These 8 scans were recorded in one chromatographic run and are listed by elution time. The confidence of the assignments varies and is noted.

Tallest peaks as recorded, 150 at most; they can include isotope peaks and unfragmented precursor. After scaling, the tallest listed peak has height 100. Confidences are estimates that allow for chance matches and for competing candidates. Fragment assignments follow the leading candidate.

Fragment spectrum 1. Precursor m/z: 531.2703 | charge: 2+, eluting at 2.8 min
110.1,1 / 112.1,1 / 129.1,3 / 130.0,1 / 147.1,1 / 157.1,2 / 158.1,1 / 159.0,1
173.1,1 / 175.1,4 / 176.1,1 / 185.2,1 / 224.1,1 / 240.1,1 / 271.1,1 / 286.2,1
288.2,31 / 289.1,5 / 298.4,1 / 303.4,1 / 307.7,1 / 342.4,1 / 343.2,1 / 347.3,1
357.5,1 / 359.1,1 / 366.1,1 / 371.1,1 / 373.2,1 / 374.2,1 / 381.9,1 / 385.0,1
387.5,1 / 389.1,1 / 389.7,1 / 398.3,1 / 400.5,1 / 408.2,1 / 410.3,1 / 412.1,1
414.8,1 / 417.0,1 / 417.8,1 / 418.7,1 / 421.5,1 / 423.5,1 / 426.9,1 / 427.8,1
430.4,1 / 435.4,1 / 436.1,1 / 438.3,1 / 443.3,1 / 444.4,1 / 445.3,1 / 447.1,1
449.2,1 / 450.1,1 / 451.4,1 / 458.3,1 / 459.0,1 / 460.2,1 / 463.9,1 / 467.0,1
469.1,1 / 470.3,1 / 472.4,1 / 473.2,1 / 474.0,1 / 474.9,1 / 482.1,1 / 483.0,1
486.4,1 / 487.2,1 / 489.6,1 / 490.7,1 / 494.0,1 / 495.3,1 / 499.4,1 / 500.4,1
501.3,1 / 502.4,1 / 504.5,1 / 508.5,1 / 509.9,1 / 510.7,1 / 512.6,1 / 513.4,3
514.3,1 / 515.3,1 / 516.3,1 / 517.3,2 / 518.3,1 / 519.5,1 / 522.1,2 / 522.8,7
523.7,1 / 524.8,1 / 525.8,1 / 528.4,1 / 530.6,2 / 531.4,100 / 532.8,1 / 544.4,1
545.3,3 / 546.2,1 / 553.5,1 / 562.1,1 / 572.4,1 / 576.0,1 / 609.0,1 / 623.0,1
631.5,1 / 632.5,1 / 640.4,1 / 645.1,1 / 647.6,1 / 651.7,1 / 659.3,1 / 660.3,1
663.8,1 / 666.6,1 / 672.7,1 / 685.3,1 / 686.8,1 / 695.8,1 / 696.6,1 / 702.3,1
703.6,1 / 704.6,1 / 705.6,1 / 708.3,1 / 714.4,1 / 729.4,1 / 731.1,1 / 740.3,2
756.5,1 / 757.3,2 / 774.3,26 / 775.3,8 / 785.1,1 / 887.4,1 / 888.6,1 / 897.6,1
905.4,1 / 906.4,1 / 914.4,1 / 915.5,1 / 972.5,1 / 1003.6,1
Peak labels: [(147.1, "a2"), (288.2, "y2 or b3")]
Proposed peptides:
1. CAIAQAESLR, 45%
2. RSVSDNDIR, 20%
3. something unlisted, 35%
Another sequence also explains some of the peaks.

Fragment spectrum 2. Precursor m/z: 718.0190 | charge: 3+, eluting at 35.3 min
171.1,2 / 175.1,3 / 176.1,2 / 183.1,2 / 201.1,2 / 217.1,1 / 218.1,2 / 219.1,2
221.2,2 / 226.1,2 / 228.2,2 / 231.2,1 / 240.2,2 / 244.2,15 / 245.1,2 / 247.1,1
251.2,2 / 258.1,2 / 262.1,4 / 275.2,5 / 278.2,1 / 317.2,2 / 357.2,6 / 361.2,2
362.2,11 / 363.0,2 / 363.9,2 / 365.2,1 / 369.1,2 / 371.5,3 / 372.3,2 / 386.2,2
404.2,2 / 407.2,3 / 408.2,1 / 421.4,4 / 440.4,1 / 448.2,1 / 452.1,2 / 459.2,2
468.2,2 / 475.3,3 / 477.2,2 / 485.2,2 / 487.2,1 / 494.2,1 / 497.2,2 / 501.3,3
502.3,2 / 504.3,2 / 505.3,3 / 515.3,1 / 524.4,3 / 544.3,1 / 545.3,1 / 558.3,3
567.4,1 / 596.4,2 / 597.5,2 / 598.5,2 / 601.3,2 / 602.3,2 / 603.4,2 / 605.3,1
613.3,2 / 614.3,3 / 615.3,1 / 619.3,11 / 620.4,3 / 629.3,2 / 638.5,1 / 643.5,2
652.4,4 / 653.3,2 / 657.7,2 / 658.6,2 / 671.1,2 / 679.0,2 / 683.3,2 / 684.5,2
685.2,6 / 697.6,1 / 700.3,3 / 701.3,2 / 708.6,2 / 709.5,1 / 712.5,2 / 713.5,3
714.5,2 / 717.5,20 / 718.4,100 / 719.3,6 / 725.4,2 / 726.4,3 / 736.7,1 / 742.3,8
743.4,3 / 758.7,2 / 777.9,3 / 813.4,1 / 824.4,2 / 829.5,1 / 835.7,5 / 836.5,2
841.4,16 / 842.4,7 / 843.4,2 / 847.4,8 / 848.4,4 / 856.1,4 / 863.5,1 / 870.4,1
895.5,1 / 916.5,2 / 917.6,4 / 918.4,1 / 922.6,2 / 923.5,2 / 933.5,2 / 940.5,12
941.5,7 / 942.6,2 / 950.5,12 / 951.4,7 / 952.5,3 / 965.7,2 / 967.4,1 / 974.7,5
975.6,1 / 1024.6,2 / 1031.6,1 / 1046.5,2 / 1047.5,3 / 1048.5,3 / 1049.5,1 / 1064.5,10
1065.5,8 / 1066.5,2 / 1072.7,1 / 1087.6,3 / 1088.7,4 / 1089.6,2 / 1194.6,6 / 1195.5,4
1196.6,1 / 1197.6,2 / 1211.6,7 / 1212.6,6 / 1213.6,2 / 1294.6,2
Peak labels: [(218.1, "y2 +AK"), (275.2, "y3 +G"), (404.2, "y4 +E"), (505.3, "y5 +T"), (619.3, "y6 +N"), (847.4, "y8 +EV"), (950.5, "y9 +C"), (1064.5, "y10 +N"), (1211.6, "y11 +F"), (228.2, "b2 +VK"), (357.2, "b3 +E"), (485.2, "b4 +Q"), (613.3, "b5 +Q"), (742.3, "b6 +E"), (841.4, "b7 +V"), (940.5, "b8 +V"), (1087.6, "b9 +F"), (544.3, "b9^2+"), (967.4, "b17^2+"), (201.1, "y2-NH3"), (386.2, "y4-H2O"), (487.2, "y5-H2O"), (602.3, "y6-NH3"), (700.3, "y7-H2O"), (468.2, "b4-NH3"), (725.4, "b6-NH3"), (923.5, "b8-NH3"), (620.4, "y6 13C"), (701.3, "y7-H2O 13C"), (743.4, "b6 13C"), (842.4, "b7 13C"), (848.4, "y8 13C"), (941.5, "b8 13C"), (951.4, "y9 13C"), (1065.5, "y10 13C"), (1212.6, "y11 13C")]
Proposed peptides:
1. VKEQQEVVFNCEVNTEGAK with an M+1 precursor, 90%

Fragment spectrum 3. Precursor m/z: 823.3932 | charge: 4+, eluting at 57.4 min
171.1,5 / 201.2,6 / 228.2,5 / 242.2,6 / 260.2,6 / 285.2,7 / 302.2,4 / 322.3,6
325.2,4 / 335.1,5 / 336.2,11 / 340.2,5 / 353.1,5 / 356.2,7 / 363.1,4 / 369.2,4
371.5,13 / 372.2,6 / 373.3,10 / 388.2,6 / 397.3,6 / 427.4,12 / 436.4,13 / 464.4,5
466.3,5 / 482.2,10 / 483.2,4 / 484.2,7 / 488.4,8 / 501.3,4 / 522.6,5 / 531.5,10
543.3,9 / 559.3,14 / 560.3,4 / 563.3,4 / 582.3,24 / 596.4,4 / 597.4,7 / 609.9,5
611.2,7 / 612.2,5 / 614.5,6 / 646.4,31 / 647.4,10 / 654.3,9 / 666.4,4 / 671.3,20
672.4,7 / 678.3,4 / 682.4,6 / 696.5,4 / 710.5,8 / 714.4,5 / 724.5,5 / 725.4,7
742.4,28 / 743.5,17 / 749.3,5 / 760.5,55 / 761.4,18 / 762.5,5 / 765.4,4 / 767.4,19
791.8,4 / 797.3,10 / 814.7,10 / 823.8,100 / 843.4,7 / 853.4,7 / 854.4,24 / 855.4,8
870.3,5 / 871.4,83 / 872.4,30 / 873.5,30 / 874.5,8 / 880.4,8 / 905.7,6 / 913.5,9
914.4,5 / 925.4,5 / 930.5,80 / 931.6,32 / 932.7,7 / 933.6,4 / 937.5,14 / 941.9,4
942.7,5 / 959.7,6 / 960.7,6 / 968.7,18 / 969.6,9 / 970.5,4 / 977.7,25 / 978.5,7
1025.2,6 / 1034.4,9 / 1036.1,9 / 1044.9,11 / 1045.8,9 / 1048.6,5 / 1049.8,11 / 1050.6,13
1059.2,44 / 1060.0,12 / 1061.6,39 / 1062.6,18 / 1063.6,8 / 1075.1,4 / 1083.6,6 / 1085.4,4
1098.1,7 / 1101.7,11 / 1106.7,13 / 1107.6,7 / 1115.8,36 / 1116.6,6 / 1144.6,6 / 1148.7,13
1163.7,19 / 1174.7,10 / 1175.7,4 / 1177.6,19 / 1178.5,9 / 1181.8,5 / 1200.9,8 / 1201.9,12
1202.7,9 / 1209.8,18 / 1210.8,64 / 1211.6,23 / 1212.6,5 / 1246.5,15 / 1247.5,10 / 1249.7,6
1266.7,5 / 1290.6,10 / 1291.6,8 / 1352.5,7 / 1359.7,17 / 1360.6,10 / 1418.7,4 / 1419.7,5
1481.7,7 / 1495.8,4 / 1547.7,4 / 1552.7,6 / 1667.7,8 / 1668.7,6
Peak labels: [(260.2, "y2 +LK"), (373.3, "y3 +L"), (488.4, "y4 +D"), (559.3, "y5 +A"), (646.4, "y6 +S"), (760.5, "y7 +N"), (873.5, "y8 +L"), (930.5, "y9 +G"), (1061.6, "y10 +M"), (531.5, "y10^2+"), (1174.7, "y11 +L"), (1495.8, "y14 +SAY"), (1034.4, "y19^2+"), (1210.8, "y23^2+"), (285.2, "b2 +QR"), (543.3, "b4 +EE"), (671.3, "b5 +Q"), (336.2, "b5^2+"), (742.4, "b6 +A"), (871.4, "b7 +E"), (436.4, "b7^2+"), (1083.6, "b9 +PD"), (1352.5, "b12 +GT[Dehydrated]E"), (1481.7, "b13 +E"), (1552.7, "b14 +A"), (1667.7, "b15 +D"), (941.9, "b17^2+ +KS"), (977.7, "b18^2+ +A"), (1059.2, "b19^2+ +Y"), (1115.8, "b20^2+ +L"), (1209.8, "b22^2+ +MG"), (242.2, "y2-H2O"), (913.5, "y9-NH3"), (397.3, "b3-NH3"), (654.3, "b5-NH3"), (853.4, "b7-H2O"), (854.4, "b7-NH3"), (1106.7, "b20-H2O^2+"), (843.4, "a7"), (560.3, "y5 13C"), (647.4, "y6 13C"), (672.4, "b5 13C"), (743.5, "b6 13C"), (761.4, "y7 13C"), (855.4, "b7-NH3 13C"), (872.4, "b7 13C"), (874.5, "y8 13C"), (914.4, "y9-NH3 13C"), (931.6, "y9 13C"), (1062.6, "y10 13C"), (1175.7, "y11 13C"), (1668.7, "b15 13C")]
Proposed peptides:
1. QREEQAEPDGT[Dehydrated]EEADKSAYLMGLNSADLLK, 25%
2. QREEQAEPD[Dehydrated]GTEEADKSAYLMGLNSADLLK, 15%
3. QREEQAEPDGTEEAD[Dehydrated]KSAYLMGLNSADLLK, 15%
4. QREEQAEPDGTE[Dehydrated]EADKSAYLMGLNSADLLK, 10%
5. something unlisted, 35%
The peaks do not settle the modification site.

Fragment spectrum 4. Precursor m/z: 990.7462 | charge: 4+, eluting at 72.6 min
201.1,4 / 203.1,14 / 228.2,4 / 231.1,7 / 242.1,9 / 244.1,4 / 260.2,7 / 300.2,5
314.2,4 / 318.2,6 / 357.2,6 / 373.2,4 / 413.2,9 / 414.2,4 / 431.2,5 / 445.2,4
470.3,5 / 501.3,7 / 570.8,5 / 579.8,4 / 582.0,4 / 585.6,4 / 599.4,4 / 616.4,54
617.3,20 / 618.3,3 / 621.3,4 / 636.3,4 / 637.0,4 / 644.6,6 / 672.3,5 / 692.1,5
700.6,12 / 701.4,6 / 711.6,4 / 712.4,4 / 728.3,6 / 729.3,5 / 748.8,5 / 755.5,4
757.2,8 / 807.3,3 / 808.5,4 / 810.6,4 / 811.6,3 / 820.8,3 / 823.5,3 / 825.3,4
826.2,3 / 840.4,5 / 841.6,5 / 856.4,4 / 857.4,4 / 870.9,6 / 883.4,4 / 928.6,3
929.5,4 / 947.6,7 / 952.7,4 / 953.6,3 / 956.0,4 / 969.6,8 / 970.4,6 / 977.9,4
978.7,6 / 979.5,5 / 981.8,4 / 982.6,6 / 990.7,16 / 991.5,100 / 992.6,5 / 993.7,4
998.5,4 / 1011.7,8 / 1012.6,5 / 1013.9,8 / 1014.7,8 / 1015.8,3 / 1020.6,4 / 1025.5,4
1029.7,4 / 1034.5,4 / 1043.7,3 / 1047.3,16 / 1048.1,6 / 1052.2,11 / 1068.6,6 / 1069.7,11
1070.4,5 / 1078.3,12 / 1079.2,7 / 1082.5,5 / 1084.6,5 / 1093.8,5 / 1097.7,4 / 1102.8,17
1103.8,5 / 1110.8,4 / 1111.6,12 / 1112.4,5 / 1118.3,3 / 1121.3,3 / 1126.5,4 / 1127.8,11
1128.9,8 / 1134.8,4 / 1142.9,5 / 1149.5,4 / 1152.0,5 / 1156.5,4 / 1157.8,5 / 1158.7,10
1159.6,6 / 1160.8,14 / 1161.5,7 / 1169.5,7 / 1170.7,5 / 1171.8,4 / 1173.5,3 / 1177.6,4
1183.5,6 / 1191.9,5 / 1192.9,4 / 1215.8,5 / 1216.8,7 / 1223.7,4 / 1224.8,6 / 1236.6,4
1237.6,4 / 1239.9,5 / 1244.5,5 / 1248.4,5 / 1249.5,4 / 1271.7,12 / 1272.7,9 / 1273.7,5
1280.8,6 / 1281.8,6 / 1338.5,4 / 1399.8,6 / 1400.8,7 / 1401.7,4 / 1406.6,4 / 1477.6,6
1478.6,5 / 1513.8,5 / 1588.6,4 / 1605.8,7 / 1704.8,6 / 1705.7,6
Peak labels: [(260.2, "y2 +IK"), (373.2, "y3 +L"), (501.3, "y4 +Q"), (616.4, "y5 +D"), (1236.6, "y10"), (1011.7, "y17^2+"), (1047.3, "y18^2+ +A"), (1160.8, "y20^2+ +VQ"), (1224.8, "y21^2+ +Q"), (231.1, "b2 +MV"), (318.2, "b3 +S"), (431.2, "b4 +L"), (672.3, "b6 +LQ"), (929.5, "b8 +EK"), (1043.7, "b9 +N"), (1158.7, "b10 +D"), (579.8, "b10^2+"), (1271.7, "b11 +L"), (636.3, "b11^2+"), (1399.8, "b12 +Q"), (700.6, "b12^2+"), (757.2, "b13^2+ +L"), (1034.5, "b18^2+"), (1605.8, "b28^2+"), (599.4, "y5-NH3"), (1102.8, "y19-NH3^2+"), (300.2, "b3-H2O"), (413.2, "b4-H2O"), (203.1, "a2"), (617.3, "y5 13C"), (1159.6, "b10 13C"), (1237.6, "y10 13C"), (1272.7, "b11 13C")]
Proposed peptides:
1. MVSLLQEKNDLQLQVQAEQDNLADAEERC[+31.9898]DQLIK, 35%
2. something unlisted, 65%

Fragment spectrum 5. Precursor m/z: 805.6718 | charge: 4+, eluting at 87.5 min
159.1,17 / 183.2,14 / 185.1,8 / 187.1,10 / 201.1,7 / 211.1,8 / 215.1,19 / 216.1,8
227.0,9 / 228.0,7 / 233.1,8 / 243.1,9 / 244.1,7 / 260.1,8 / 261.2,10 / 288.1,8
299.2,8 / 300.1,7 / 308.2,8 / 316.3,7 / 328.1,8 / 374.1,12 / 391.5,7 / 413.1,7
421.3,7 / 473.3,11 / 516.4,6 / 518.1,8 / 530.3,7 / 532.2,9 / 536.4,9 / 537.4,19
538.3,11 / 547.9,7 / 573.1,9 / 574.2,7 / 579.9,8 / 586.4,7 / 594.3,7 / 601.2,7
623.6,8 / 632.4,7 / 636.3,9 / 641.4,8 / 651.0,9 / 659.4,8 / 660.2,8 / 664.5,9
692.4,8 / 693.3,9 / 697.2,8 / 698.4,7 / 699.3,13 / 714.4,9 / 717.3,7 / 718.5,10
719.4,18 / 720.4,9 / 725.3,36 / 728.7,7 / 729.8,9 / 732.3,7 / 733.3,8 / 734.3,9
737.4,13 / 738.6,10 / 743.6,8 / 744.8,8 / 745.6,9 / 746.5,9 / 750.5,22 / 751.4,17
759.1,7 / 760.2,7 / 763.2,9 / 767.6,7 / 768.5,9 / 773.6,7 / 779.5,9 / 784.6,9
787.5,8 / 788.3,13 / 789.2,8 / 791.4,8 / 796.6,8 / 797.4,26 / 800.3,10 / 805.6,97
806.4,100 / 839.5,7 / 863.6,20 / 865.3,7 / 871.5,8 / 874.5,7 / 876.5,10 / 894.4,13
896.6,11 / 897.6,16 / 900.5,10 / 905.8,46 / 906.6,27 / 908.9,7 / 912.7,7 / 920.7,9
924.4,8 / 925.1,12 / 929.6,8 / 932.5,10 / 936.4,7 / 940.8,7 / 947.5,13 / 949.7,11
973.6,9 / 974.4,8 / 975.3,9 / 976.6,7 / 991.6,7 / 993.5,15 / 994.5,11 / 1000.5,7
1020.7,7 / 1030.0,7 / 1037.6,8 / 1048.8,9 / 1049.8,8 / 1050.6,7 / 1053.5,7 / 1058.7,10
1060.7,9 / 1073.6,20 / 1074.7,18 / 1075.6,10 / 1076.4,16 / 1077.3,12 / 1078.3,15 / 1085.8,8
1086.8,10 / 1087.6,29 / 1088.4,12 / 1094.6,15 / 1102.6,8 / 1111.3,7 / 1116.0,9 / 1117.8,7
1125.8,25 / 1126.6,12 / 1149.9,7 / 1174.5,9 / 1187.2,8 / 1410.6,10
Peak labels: [(473.3, "y4"), (636.3, "y5 +Y"), (750.5, "y6 +N"), (863.6, "y7 +I"), (976.6, "y8 +I"), (537.4, "y9^2+ +P"), (905.8, "y17^2+"), (243.1, "b2 +EI"), (894.4, "b8"), (993.5, "b9 +V"), (1094.6, "b10 +T"), (547.9, "b10^2+"), (714.4, "b7-NH3"), (876.5, "b8-H2O"), (215.1, "a2"), (1073.6, "y9 or b20^2+"), (159.1, "imm. W"), (994.5, "b9 13C")]
Proposed peptides:
1. EISKDSAYVTWEPPIIDGGSPIINYVVQK with an M+1 precursor, 90%
Calculated monoisotopic mass: 3217.6547 Da | Share of listed intensity explained: 16%

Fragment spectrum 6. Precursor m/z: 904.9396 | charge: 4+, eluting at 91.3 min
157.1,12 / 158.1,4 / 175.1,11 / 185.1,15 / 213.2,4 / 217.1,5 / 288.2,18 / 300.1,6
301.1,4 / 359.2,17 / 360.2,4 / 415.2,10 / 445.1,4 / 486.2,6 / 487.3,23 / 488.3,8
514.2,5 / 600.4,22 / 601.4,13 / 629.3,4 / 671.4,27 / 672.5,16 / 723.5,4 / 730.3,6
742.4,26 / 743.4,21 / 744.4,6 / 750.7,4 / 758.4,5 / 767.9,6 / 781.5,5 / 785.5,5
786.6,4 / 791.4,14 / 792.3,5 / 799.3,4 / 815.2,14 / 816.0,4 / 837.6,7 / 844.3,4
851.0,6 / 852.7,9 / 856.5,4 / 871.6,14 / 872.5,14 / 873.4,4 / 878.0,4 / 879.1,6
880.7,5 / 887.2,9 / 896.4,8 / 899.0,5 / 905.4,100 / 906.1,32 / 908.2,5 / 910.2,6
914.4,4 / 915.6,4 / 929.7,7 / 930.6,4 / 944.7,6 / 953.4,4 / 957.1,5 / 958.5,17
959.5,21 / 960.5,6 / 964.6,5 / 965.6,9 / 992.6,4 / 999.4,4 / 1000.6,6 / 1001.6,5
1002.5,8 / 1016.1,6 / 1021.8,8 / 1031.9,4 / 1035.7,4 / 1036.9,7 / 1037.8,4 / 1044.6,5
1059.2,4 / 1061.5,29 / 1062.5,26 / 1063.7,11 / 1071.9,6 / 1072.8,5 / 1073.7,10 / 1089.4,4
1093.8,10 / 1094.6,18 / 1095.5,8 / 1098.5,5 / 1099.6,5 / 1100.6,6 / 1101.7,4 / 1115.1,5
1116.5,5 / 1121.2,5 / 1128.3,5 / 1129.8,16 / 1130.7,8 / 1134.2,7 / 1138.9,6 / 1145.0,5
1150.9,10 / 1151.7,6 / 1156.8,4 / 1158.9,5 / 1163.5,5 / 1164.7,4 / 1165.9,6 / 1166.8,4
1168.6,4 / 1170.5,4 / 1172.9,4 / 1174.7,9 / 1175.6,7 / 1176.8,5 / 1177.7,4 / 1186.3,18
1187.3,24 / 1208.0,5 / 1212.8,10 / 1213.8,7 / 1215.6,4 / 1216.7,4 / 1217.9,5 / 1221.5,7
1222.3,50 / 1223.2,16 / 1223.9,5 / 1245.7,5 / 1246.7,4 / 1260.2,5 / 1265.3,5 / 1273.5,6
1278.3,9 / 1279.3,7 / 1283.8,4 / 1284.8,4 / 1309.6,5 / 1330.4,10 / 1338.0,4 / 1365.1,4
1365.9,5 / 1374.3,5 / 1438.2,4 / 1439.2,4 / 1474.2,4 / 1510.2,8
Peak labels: [(175.1, "y1 +R"), (288.2, "y2 +I"), (359.2, "y3 +A"), (487.3, "y4 +Q"), (600.4, "y5 +L"), (671.4, "y6 +A"), (871.6, "y8 +EA"), (958.5, "y9 +S"), (1061.5, "y10 +C"), (1174.7, "y11 +L"), (1245.7, "y12 +A"), (185.1, "b2 +LA"), (300.1, "b3 +D"), (415.2, "b4 +D"), (514.2, "b5 +V"), (629.3, "b6 +D"), (1170.5, "b11"), (1036.9, "b20^2+"), (1094.6, "b21^2+ +D"), (1186.3, "b23^2+ +LA"), (1222.3, "b24^2+ +A"), (1330.4, "b26^2+ +LC"), (1474.2, "b29^2+ +SEA"), (914.4, "b17-H2O^2+"), (992.6, "b19-H2O^2+"), (157.1, "a2 or y1-H2O"), (742.4, "b7 or y7"), (959.5, "y28^3+ or b28^3+"), (360.2, "y3 13C"), (488.3, "y4 13C"), (1175.6, "y11 13C"), (1246.7, "y12 13C")]
Proposed peptides:
1. LADDVDLEQ[+0.9840]VANETHGHVGADLAALCSEAALQAIR, 35%
2. LADDVDLEQVAN[+0.9840]ETHGHVGADLAALCSEAALQAIR, 10%
3. LADDVDLEQVANETHGHVGADLAALCSEAALQ[+0.9840]AIR, 5%
4. something unlisted, 50%
The peaks do not settle the modification site.

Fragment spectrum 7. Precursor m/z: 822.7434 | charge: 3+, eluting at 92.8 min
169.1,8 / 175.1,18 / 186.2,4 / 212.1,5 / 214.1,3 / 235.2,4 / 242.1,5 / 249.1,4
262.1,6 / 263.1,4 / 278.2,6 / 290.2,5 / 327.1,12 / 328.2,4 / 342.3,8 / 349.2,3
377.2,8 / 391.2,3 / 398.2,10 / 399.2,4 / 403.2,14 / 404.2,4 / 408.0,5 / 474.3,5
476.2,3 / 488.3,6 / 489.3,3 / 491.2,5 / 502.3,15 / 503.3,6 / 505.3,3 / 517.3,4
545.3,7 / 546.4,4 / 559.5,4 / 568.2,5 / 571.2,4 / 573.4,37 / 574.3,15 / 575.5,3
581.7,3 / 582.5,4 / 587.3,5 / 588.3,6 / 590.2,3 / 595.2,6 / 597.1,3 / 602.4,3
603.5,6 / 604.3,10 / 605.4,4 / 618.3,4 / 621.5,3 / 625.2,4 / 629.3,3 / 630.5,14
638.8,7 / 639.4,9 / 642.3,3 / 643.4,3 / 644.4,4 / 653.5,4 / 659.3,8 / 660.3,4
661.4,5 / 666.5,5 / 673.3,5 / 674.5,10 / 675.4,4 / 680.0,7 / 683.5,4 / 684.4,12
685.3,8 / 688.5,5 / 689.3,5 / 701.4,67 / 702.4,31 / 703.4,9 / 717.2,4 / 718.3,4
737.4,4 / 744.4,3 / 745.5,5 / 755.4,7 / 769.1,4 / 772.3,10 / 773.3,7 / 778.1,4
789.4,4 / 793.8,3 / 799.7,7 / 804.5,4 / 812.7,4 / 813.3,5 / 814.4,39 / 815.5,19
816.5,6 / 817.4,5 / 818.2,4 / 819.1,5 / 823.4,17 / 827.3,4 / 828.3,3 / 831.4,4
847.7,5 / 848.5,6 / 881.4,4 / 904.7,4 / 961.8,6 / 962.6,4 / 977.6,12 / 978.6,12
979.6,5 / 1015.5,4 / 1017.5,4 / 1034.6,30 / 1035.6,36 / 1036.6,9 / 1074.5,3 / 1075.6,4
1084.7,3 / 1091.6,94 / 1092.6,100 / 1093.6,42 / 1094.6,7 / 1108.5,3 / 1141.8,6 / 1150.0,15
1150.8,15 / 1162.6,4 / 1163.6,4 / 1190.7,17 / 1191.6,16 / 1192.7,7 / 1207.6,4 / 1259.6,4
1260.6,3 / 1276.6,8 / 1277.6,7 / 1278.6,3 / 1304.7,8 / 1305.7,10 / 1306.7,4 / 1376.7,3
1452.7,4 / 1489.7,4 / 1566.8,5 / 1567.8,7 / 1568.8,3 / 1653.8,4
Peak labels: -
Proposed peptides: unknown

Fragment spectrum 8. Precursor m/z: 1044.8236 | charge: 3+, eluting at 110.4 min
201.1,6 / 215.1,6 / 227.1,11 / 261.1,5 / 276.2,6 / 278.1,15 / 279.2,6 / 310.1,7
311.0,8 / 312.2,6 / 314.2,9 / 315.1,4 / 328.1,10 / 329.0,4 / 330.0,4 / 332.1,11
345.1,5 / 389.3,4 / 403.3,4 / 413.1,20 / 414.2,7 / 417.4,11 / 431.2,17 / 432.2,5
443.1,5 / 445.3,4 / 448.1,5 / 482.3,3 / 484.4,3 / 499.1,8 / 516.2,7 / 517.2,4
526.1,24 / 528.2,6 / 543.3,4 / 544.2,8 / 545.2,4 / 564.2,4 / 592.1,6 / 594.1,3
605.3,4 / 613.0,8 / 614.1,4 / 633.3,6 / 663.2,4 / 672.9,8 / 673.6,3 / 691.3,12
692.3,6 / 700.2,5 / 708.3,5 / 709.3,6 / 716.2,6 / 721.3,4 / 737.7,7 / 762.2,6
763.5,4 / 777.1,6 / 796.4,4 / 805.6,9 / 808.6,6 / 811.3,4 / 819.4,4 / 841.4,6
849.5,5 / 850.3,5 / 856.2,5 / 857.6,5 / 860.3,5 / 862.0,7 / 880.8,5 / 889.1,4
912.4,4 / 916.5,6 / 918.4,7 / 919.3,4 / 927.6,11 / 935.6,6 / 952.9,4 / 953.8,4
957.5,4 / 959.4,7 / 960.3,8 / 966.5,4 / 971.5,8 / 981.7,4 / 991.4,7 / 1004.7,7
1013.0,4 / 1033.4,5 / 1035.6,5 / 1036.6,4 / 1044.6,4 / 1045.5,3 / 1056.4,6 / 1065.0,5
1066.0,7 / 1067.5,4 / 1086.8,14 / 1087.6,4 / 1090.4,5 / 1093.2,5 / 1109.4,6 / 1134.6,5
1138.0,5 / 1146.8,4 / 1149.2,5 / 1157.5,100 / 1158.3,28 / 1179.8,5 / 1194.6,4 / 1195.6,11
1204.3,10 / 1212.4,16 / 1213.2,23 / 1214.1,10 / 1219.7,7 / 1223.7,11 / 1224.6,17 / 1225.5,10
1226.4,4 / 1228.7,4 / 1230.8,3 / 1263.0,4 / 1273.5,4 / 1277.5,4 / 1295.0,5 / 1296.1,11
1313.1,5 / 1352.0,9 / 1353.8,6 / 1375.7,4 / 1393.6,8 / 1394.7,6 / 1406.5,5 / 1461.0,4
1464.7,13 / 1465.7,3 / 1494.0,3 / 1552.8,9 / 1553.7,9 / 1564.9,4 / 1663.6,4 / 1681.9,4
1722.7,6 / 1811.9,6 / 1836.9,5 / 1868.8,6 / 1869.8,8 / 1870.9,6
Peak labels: [(278.1, "y2 +MK"), (957.5, "y8"), (1223.7, "y10 +HE"), (1393.6, "y12 +GI"), (1464.7, "y13 +A"), (1811.9, "y16 +MES"), (1868.8, "y17 +G"), (1157.5, "y21^2+"), (201.1, "b2 +CP"), (431.2, "b4 +ET"), (544.2, "b5 +L"), (691.3, "b6 +F"), (819.4, "b7 +Q"), (916.5, "b8 +P"), (261.1, "y2-NH3"), (1375.7, "y12-H2O"), (413.1, "b4-H2O"), (1552.8, "a14"), (414.2, "b4-H2O 13C"), (432.2, "b4 13C"), (692.3, "b6 13C"), (1394.7, "y12 13C"), (1465.7, "y13 13C"), (1869.8, "y17 13C")]
Proposed peptides:
1. CPETLFQPSFIGMESAGIHETTYNSIMK with an M+1 precursor, 50%
2. CPETLFQPSFIGMESAGIHETTYN[+0.9840]SIMK, 20%
3. something unlisted, 30%
The extra dalton could be deamidation or an isotope peak.

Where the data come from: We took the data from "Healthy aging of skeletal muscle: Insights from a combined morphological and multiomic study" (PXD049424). Derived from Homo sapiens. Label-free proteomic profiling of healthy human skeletal muscle biopsies from two groups, to describe molecular differences in muscle under physiological conditions. The proteomes of the two groups were compared as part of a combined morphological, transcriptomic and proteomic study. Conditions of this sample: material: skeletal muscle biopsy; clinical group: healthy (no neuromuscular disorder); extract: whole tissue protein lysate, tryptic digest. Cleaved with trypsin. Instrument = Orbitrap Fusion Lumos; fragmentation = HCD. Fragments were measured at unit resolution, so match them within 0.5 m/z.